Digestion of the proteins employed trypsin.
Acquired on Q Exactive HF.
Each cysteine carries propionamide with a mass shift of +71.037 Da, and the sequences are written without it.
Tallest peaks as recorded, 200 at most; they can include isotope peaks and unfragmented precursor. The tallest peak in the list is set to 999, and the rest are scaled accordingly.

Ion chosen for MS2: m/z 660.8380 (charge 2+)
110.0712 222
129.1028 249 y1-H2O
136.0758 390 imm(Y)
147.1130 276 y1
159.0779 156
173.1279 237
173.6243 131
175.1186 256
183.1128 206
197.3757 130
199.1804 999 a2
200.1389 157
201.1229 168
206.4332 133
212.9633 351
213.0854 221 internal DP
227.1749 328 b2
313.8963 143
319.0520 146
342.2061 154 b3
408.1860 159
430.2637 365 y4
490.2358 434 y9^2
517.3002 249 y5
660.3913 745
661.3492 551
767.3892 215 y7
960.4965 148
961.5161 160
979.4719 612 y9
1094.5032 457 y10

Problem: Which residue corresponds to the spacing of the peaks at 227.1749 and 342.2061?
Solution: A difference of 115.0312 is observed; it matches aspartate (D), residue mass 115.0269.

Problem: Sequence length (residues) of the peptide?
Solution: The peptide has 12 residues.

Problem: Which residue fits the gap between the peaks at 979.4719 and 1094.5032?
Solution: Spacing 115.0313 -> aspartate (D), residue mass 115.0269.

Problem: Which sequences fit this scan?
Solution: IIDPDSYSPVSK
Estimated confidence: 99%
Other possibilities: none in contention